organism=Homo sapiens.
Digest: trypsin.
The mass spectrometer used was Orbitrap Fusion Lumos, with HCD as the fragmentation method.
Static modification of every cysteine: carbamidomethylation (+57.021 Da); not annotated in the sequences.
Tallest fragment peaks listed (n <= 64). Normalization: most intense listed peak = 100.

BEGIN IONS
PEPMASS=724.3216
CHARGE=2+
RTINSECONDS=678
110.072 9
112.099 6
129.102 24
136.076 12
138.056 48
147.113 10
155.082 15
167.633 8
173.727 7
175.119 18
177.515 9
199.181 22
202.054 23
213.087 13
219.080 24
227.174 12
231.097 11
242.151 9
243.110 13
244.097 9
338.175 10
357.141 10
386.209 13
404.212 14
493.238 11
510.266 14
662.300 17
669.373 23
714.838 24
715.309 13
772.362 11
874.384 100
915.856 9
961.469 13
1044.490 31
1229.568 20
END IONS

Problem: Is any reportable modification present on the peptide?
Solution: Yes, the following: oxidation on M2.

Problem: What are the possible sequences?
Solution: AM(+15.99)GQGLPDEEQEK
Conf.: firm

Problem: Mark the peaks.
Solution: y7 = 874.384, y9 = 1044.490, y1-H2O = 129.102, b2 = 219.080, y11 = 1229.568, y5 = 662.300, b2-CH4SO = 155.082, y3 = 404.212, b6-CH4SO = 510.266, int. GQG = 243.110, y1 = 147.113

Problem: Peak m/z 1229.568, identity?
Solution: The peak at m/z 1229.568 is assigned to y11, which represents the last 11 residues (GQGLPDEEQEK), charge 1+.

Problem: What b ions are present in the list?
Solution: b2.

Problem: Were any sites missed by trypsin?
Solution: Missed cleavages: none.

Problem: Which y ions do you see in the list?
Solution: y1, y3, y5, y7, y9 and y11.